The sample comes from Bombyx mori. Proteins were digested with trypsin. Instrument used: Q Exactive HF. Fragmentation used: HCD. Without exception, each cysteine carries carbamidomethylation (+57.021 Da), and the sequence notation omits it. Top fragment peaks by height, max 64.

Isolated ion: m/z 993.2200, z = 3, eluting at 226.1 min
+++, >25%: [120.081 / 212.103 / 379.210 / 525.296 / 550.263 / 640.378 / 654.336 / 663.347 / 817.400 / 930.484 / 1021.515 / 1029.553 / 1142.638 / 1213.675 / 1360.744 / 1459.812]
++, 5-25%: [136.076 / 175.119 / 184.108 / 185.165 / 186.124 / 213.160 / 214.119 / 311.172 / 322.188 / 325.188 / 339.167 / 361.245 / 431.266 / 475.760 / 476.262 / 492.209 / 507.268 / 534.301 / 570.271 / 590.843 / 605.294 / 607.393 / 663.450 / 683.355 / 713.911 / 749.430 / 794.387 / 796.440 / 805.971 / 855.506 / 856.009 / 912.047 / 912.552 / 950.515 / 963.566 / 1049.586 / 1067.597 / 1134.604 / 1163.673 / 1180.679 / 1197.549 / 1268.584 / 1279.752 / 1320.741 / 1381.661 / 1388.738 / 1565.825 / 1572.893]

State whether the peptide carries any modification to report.
Yes, this peptide has cyclisation to pyroglutamate on the N-terminus.

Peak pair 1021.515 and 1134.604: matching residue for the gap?
The gap amounts to 113.089; the matching residue is leucine or isoleucine (L/I) at residue mass 113.084.

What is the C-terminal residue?
Arginine (R).

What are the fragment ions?
175.12	y1
322.19	y2
379.21	y3
507.27	y4
654.34	y5
817.40	y6
930.48	y7
1029.55	y8
1142.64	y9
1213.68	y10
1360.74	y11
1459.81	y12
1572.89	y13
339.17	b3
550.26	b5
663.35	b6
794.39	b7
1021.52	b9
1134.60	b10
1388.74	b13-NH3
311.17	a3
184.11	internal PN-CO
185.17	internal VL-CO
212.10	internal PN
213.16	internal VL
325.19	internal NLP
431.27	internal LVFA
570.27	internal PNLMN
683.36	internal PNLMNL
120.08	imm(F)
136.08	imm(Y)

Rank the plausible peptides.
- [Gln->pyro-Glu]-QNLPNLMNLLATVLVFAIVIYFQGFR (prob. 0.99)

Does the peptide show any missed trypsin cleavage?
None were missed.

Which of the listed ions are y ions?
y1, y2, y3, y4, y5, y6, y7, y8, y9, y10, y11, y12 and y13.